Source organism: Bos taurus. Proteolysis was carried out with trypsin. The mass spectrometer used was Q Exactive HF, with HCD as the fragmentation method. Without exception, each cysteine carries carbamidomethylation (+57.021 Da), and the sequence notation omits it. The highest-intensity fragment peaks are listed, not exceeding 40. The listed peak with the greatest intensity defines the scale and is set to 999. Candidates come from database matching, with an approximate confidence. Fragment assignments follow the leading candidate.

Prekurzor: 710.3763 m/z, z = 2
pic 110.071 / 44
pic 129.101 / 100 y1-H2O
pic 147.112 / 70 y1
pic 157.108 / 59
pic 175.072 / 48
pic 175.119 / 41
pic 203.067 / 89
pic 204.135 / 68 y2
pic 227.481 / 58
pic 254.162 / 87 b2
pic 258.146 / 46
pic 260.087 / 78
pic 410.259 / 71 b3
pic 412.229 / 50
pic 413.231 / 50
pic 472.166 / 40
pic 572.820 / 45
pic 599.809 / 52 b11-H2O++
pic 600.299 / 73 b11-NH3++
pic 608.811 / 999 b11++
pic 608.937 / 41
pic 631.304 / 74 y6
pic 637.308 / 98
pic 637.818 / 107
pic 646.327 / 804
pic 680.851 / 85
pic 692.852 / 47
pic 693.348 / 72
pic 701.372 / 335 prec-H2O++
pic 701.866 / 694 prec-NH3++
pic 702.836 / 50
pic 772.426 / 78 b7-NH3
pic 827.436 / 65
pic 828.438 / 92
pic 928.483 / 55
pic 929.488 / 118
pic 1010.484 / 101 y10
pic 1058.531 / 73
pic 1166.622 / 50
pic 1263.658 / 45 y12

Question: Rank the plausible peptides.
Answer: RPRPPNAPSQDGK
Confidence: 0.99

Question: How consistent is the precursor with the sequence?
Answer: That is an error of +0.1 ppm, since the calculated m/z is 710.3762.

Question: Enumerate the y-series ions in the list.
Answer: y1, y2, y6, y10 and y12.

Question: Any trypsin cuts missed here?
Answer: No missed sites.